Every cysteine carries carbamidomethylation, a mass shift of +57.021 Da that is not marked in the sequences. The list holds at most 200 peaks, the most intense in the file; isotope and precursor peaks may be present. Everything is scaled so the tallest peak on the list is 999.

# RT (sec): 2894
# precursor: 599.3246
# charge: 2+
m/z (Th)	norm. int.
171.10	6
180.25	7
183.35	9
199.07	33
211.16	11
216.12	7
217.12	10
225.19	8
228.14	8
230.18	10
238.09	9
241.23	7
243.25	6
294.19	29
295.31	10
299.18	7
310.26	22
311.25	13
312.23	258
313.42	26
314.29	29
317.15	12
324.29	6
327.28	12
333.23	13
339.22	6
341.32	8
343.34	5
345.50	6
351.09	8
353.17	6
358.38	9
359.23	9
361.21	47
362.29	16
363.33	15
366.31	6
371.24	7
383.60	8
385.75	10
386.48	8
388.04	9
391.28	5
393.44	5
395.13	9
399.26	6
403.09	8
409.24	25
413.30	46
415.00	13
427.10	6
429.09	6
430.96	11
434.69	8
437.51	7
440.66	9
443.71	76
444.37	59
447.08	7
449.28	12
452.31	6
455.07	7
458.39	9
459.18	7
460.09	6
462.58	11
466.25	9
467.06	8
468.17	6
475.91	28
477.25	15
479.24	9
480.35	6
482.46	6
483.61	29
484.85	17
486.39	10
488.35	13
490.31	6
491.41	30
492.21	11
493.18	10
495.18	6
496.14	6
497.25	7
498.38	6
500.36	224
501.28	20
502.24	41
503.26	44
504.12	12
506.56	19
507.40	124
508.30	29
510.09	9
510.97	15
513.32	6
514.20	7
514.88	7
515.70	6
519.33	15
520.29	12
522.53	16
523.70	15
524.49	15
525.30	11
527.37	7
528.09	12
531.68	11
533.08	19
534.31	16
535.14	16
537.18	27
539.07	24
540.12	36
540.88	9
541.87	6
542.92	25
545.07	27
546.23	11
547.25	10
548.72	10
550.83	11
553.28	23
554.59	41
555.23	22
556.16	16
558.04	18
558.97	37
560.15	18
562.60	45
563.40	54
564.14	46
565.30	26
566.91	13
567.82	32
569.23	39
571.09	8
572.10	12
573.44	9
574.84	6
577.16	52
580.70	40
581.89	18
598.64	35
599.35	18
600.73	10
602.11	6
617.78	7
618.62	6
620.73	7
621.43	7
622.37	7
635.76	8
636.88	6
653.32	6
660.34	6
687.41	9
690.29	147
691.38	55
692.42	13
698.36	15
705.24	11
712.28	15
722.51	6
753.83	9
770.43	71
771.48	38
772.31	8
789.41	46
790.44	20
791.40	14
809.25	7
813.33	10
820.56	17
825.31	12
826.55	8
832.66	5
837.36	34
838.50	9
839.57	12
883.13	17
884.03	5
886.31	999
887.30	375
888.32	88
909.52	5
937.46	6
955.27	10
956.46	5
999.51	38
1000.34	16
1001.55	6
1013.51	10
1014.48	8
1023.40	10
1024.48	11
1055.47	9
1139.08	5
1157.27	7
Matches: {"TPIPVLTDADR": "fairly confident, 95%"}
Formula: C52H88N14O18
Precursor mass error: -4.6 ppm
Intensity explained: 48%
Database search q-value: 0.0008
Peak annotations: y3 +ADR at 361.21, y5 +TD at 577.16, y6 +L at 690.29, y7 +V at 789.41, y8 +P at 886.31, y8++ at 443.71, y9 +I at 999.51, y9++ at 500.36, b2 +TP at 199.07, b3 +I at 312.23, b4 +P at 409.24, b8 at 837.36, b3-H2O at 294.19, y3 isotope at 362.29, y6 isotope at 691.38, y7 isotope at 790.44, b8 isotope at 838.50, y8 isotope at 887.30, y9 isotope at 1000.34

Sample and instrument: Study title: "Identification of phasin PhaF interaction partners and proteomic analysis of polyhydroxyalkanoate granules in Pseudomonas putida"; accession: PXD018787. The sample comes from Pseudomonas putida KT2440. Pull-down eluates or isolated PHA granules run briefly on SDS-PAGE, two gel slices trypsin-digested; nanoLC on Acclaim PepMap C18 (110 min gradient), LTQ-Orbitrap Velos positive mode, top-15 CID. Sample details: strain: KT2440; material: PHA granules; medium: M63 nitrogen-limited minimal medium with 15 mM sodium octanoate; time: 24 hours; extract: glycerol gradient granule isolation. Peptides were generated by digestion with trypsin. The fragmentation method was CID, and the measurements were made on LTQ Orbitrap Velos. Fragments were measured at unit resolution, so match them within 0.5 m/z.